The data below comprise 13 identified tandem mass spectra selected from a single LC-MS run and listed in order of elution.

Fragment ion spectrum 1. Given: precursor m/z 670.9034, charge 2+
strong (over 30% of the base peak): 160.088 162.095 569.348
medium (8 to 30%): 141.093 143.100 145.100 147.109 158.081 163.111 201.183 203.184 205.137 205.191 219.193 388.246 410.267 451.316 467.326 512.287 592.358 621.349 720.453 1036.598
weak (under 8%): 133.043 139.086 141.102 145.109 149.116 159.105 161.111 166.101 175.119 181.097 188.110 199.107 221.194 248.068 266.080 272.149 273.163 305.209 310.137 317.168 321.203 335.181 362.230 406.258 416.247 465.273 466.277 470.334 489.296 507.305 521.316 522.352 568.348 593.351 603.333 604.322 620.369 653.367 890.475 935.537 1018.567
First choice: (itraq8)-TTNPTAK(itraq8)
P(correct): 90%
Peak identities: whole tag 305.209; b(1)+ 406.258; y(1)+ 451.316; b(2)-H2O+ 489.296; b(2)+ 507.305; y(2)+ 522.352; a(3)+ 593.351; b(3)-H2O+ 603.333; b(3)-NH3+ 604.322; b(3)+ 621.349; y(4)+ 720.453; b(6)+ 890.475; y(6)+ 935.537

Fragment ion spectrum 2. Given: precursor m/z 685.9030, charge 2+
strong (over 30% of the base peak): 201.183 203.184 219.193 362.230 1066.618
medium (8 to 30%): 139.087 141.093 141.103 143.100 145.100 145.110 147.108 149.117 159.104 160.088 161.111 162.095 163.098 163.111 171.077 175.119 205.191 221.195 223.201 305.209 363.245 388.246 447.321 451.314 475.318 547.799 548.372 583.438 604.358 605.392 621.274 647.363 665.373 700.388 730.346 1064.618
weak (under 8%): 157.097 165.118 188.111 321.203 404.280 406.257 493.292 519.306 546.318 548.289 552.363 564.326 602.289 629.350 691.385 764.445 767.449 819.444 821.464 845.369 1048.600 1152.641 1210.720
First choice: (itraq8)-GLESQTK(itraq8)
P(correct): 90%
Peak identities: whole tag 305.209; b(1)+ 362.230; a(2)+ 447.321; y(1)+ 451.314; b(2)+ 475.318; y(2)+ 552.363; b(3)+ 604.358; b(4)+ 691.385; y(4)+ 767.449; b(5)+ 819.444

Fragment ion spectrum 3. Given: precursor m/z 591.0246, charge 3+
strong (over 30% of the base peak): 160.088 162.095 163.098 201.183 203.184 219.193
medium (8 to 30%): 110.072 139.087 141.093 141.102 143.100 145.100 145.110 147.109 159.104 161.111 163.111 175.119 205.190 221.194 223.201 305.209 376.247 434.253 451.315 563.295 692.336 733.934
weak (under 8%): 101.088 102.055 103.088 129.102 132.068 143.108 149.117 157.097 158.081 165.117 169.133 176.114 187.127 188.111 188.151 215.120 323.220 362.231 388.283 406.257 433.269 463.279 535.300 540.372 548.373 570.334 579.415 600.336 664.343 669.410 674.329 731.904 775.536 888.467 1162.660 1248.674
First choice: (itraq8)-EEEPVK(itraq8)K(itraq8)
P(correct): 90%
Peak identities: imm. E 102.055; whole tag 305.209; a(1)+ 406.257; b(1)+ 434.253; y(1)+ 451.315; a(2)+ 535.300; y(4)++ 540.372; b(2)+ 563.295; a(3)+ 664.343; y(6)++ 669.410; b(3)-H2O+ 674.329; b(3)+ 692.336

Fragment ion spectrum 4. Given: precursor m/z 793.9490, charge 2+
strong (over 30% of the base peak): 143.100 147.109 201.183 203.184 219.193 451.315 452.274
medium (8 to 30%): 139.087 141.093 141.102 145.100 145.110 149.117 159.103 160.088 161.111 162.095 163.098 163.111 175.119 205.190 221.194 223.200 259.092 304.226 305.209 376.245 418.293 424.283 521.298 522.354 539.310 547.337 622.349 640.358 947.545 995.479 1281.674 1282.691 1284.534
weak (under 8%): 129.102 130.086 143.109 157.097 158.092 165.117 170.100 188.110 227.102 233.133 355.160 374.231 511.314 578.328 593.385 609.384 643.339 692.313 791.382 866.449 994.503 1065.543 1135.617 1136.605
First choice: (itraq8)-FSTPEQAAK(itraq8)
P(correct): 99%
Peak identities: whole tag 305.209; int. PEQ 355.160; a(1)+ 424.283; y(1)+ 451.315; b(1)+ 452.274; a(2)+ 511.314; b(2)-H2O+ 521.298; y(2)+ 522.354; b(2)+ 539.310; y(3)+ 593.385; b(3)-H2O+ 622.349; b(3)+ 640.358; b(5)+ 866.449; y(6)+ 947.545; b(6)+ 994.503; b(7)+ 1065.543; y(8)+ 1135.617; b(8)+ 1136.605

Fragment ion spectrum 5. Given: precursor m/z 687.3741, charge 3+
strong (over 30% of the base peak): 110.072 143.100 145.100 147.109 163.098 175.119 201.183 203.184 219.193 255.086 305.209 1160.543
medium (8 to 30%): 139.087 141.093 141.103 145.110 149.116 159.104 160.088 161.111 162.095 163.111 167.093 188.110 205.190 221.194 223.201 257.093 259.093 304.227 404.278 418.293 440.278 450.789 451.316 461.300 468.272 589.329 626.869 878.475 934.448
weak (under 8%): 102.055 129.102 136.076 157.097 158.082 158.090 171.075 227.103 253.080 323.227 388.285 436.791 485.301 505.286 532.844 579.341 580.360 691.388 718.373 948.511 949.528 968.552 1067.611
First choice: (itraq8)-YK(itraq8)PESEELTAER
P(correct): 90%
Peak identities: imm. E 102.055; imm. Y 136.076; y(1)-NH3+ 158.090; y(1)+ 175.119; a(1)+ 440.278; b(2)++ 450.789; b(1)+ 468.272; y(5)+ 589.329; y(6)+ 718.373; y(8)+ 934.448; y(10)+ 1160.543

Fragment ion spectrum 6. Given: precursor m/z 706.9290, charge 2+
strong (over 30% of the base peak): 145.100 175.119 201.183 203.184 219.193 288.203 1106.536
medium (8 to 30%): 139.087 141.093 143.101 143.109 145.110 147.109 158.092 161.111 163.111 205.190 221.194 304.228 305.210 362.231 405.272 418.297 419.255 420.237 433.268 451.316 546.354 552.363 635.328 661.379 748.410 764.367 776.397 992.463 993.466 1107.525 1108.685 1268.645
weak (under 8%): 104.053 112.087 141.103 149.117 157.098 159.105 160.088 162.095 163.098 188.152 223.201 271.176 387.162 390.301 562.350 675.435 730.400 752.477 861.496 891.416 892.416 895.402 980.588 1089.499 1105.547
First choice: (itraq8)-GALDSITK(itraq8)
P(correct): 99%
Peak identities: whole tag 305.210; b(1)+ 362.231; a(2)+ 405.272; b(2)+ 433.268; y(1)+ 451.316; b(3)+ 546.354; y(2)+ 552.363; b(4)+ 661.379; b(5)-H2O+ 730.400; b(5)+ 748.410; y(4)+ 752.477; b(6)+ 861.496; y(6)+ 980.588

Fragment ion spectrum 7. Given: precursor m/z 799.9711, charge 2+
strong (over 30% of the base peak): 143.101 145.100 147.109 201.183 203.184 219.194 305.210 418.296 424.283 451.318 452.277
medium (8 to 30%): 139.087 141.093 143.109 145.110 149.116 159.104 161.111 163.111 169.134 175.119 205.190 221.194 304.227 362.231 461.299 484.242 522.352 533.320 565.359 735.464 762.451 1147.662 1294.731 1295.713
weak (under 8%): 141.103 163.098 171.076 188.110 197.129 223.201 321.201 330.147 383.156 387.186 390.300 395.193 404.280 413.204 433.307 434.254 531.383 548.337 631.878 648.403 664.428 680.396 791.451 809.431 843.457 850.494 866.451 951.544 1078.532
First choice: (itraq8)-FPVTDAVNK(itraq8)
P(correct): 99%
Peak identities: int. VTDA 387.186; int. PVTD 413.204; a(1)+ 424.283; y(1)-H2O+ 433.307; y(1)+ 451.318; b(1)+ 452.277; int. PVTDA 484.242; y(2)-NH3+ 548.337; y(2)+ 565.359; b(3)+ 648.403; y(3)+ 664.428; y(4)+ 735.464; parent-NH3++ 791.451; y(5)+ 850.494; y(6)+ 951.544; y(8)+ 1147.662

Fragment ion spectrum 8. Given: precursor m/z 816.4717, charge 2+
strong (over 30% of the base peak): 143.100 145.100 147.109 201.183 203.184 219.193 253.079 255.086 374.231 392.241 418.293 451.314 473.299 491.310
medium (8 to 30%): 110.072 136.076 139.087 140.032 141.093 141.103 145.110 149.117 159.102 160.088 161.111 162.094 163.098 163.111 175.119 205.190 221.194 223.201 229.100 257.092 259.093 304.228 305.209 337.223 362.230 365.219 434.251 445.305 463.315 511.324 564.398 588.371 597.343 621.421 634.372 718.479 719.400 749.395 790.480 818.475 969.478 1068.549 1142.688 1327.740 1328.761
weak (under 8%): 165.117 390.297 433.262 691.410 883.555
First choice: (itraq8)-LSEDYGVLK(itraq8)
P(correct): 90%
Peak identities: imm. Y 136.076; whole tag 305.209; a(1)+ 390.297; b(1)+ 418.293; y(1)+ 451.314; y(2)+ 564.398; b(3)+ 634.372; b(4)+ 749.395; y(5)+ 883.555; b(6)+ 969.478; b(7)+ 1068.549
Looks chimeric with: (itraq8)-SVPMVPPGIK(itraq8), charge 2, m/z 817.00; its peaks: b(2)+ 491.310; y(3)+ 621.421; b(4)+ 719.400; b(5)+ 818.475; y(8)+ 1142.688

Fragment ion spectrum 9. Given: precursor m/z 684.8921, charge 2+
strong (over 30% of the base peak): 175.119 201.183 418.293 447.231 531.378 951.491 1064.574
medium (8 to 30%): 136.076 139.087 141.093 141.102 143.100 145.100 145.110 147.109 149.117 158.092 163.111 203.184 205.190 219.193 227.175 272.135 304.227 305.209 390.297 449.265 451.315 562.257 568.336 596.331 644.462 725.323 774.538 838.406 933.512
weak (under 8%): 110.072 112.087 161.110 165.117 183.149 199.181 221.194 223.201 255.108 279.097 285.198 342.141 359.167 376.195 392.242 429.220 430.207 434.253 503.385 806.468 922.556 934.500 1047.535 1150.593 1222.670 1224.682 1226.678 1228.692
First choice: (itraq8)-LLIYDASNR
P(correct): 99%
Peak identities: imm. R-NH3 112.087; imm. Y 136.076; y(1)-NH3+ 158.092; y(1)+ 175.119; int. LI-CO 199.181; int. LI 227.175; y(2)-NH3+ 272.135; int. YD 279.097; y(3)-NH3+ 359.167; y(3)+ 376.195; b(1)+ 418.293; y(4)-H2O+ 429.220; y(4)-NH3+ 430.207; y(4)+ 447.231; a(2)+ 503.385; b(2)+ 531.378; y(5)+ 562.257; b(3)+ 644.462; y(6)+ 725.323; y(7)+ 838.406; b(5)+ 922.556; y(8)+ 951.491

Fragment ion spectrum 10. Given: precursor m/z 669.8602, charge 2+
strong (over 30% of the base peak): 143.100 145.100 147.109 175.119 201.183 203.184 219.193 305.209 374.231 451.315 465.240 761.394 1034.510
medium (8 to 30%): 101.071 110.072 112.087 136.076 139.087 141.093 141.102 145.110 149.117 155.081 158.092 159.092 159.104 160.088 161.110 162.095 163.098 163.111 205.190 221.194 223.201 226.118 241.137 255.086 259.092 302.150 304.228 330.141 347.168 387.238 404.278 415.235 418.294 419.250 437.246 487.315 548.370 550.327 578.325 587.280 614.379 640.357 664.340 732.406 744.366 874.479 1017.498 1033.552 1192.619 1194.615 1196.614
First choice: (itraq8)-C(cam)LPGFLGDR
P(correct): 99%
Peak identities: imm. R-NH3 112.087; y(1)-NH3+ 158.092; y(1)+ 175.119; int. PGF 302.150; y(3)-NH3+ 330.141; y(3)+ 347.168; int. LPGF 415.235; a(1)+ 437.246; b(1)+ 465.240; a(2)+ 550.327; b(2)+ 578.325; int. PGFLGD 587.280; y(6)+ 664.340; b(4)+ 732.406; y(7)-NH3+ 744.366; y(7)+ 761.394; y(8)+ 874.479

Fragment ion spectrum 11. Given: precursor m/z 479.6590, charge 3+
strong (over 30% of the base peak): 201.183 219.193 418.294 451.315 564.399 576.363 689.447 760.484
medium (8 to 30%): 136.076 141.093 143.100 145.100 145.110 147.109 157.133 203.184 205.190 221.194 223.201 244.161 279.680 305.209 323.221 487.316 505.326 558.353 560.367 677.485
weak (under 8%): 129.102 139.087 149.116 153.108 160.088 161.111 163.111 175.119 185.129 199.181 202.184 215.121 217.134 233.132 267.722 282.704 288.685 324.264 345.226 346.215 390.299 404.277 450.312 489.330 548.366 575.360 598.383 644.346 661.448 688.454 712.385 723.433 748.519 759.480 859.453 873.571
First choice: (itraq8)-ISALALLK(itraq8)
P(correct): 99%
Peak identities: int. AL-CO 157.133; int. AL 185.129; y(2)++ 282.704; whole tag 305.209; a(1)+ 390.299; b(1)+ 418.294; y(1)+ 451.315; b(2)-H2O+ 487.316; b(2)+ 505.326; a(3)+ 548.366; b(3)-H2O+ 558.353; y(2)+ 564.399; b(3)+ 576.363; a(4)+ 661.448; y(3)+ 677.485; b(4)+ 689.447; y(4)+ 748.519; b(5)+ 760.484; b(6)+ 873.571

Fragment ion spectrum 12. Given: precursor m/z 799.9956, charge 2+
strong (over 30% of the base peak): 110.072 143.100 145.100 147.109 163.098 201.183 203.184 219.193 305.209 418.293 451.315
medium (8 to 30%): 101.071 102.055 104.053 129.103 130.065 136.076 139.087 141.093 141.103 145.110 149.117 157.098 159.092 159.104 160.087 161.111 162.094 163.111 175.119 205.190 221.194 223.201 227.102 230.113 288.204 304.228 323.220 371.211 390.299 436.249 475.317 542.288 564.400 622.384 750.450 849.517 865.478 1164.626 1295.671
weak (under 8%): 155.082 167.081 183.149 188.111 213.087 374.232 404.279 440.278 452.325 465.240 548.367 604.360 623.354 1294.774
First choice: (itraq8)-LGFQVWLK(itraq8)
P(correct): 99%
Peak identities: imm. Q 101.071; imm. W 159.092; whole tag 305.209; a(1)+ 390.299; b(1)+ 418.293; y(1)+ 451.315; b(2)+ 475.317; y(2)+ 564.400; b(3)+ 622.384; b(4)+ 750.450; b(5)+ 849.517

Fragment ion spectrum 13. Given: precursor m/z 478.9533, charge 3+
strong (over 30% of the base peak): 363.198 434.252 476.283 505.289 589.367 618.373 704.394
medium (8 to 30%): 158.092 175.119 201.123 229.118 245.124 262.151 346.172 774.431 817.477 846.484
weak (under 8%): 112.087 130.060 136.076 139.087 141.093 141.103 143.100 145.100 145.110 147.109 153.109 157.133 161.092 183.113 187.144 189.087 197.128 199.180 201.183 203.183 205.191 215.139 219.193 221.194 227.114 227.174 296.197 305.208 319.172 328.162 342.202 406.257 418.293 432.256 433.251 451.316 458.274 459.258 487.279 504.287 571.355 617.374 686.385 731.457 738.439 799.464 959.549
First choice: (itraq8)-EAILDIITSR
P(correct): 99%
Peak identities: imm. R-NH3 112.087; y(1)-NH3+ 158.092; int. TS-CO 161.092; y(1)+ 175.119; int. IT-CO 187.144; int. TS 189.087; int. IT-H2O 197.128; int. IL-CO 199.180; int. LD-CO 201.123; int. IT 215.139; int. IL 227.174; int. LD 229.118; y(2)-NH3+ 245.124; y(2)+ 262.151; int. ILD 342.202; y(3)-NH3+ 346.172; y(3)+ 363.198; a(1)+ 406.257; b(1)+ 434.252; y(4)-H2O+ 458.274; y(4)-NH3+ 459.258; y(4)+ 476.283; b(2)-H2O+ 487.279; b(2)+ 505.289; y(5)-H2O+ 571.355; y(5)+ 589.367; b(3)+ 618.373; y(6)-H2O+ 686.385; y(6)+ 704.394; b(4)+ 731.457; y(7)-H2O+ 799.464; y(7)+ 817.477; b(5)+ 846.484

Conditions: The sample was obtained from Homo sapiens. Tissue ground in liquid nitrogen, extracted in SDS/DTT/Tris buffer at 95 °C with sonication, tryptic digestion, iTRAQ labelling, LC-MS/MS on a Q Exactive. For digestion, trypsin was used. Acquisition was done on Q Exactive.